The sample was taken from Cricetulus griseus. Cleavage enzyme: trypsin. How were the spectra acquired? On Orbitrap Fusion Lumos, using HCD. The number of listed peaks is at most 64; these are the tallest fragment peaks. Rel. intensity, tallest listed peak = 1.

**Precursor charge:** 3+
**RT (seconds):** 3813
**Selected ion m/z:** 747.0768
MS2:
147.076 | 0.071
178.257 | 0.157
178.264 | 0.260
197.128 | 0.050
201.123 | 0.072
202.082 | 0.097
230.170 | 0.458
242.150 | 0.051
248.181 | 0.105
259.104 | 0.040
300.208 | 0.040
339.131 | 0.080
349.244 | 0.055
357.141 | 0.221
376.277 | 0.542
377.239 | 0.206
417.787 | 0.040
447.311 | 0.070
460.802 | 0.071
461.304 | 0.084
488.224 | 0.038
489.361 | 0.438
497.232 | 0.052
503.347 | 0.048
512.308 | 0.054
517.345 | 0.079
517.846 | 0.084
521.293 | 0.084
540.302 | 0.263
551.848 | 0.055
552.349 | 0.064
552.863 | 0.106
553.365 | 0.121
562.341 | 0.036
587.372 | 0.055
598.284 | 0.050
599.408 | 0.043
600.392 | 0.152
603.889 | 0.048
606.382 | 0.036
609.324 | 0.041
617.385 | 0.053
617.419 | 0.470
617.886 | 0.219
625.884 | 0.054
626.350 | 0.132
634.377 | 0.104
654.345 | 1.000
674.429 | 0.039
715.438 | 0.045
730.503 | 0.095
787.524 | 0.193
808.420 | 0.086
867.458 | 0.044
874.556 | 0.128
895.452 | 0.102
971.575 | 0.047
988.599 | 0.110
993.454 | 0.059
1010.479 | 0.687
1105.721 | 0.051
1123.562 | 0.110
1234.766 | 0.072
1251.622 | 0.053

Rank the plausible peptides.
1. (tmt)-FYNPGSDLQNSGIQLK(tmt)	firm

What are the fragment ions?
mz,ion
202.08,internal NS
230.17,whole tag
242.15,internal LQ
259.10,internal NSG
349.24,a1
357.14,internal PGSD
376.28,y1
377.24,b1
489.36,y2
512.31,a2
540.30,b2
598.28,internal PGSDLQ
599.41,y3-H2O
600.39,y3-NH3
617.42,y3
626.35,a3
654.35,b3
730.50,y4
787.52,y5
808.42,b5
867.46,a6
874.56,y6
895.45,b6
971.58,y7-NH3
988.60,y7
993.45,b7-NH3
1010.48,b7
1123.56,b8
1251.62,b9